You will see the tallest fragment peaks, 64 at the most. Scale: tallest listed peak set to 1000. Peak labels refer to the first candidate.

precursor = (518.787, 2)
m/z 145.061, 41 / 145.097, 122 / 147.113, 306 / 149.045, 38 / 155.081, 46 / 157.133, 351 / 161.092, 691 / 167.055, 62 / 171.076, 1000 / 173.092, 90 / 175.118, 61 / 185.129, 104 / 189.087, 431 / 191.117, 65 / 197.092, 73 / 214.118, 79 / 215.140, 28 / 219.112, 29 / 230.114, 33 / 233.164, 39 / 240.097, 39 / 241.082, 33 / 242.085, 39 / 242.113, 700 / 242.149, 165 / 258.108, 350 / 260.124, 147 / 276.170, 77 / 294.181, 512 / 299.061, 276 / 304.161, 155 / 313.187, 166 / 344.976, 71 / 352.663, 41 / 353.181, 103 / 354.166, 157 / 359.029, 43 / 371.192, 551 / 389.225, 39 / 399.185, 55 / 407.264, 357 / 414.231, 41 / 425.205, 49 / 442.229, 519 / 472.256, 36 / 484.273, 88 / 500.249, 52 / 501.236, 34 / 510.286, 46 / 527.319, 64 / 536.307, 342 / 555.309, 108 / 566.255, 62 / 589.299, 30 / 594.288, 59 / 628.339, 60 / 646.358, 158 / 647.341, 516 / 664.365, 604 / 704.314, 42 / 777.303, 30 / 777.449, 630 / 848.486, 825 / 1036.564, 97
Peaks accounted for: 145.097 = internal-TA-CO, 147.113 = y_1, 155.081 = internal-TA-H2O, 157.133 = internal-AI-CO, 161.092 = a_2, 171.076 = b_2-H2O, 173.092 = internal-TA, 185.129 = internal-AI, 189.087 = b_2, 230.114 = internal-QE-CO, 240.097 = internal-QE-H2O, 242.113 = b_3-H2O, 242.149 = internal-IQ, 258.108 = internal-QE, 260.124 = b_3, 276.170 = y_2-H2O, 294.181 = y_2, 313.187 = internal-AIQ, 353.181 = internal-IQE-H2O, 371.192 = internal-IQE, 389.225 = y_6++, 407.264 = y_3, 414.231 = internal-TAIQ, 442.229 = internal-AIQE, 484.273 = internal-IQEL, 536.307 = y_4, 646.358 = y_5-H2O, 647.341 = y_5-NH3, 664.365 = y_5, 777.449 = y_6, 848.486 = y_7, 1036.564 = parent
Shortlist: {"STAIQELFK": "99%"}
Calculated mass: 1035.5601 Da | Cleavages seen: 7 of 8 | Precursor neutral mass: 1035.559 Da | Specificity: one end was not made by the enzyme

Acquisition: organism=Homo sapiens. Sample details: material: cells; extract: streptavidin pull-down of biotinylated proteins. Proteins were digested with trypsin. For these measurements the instrument was Q Exactive HF. Processing: isotope clusters collapsed and converted to charge 1; other peaks left as measured.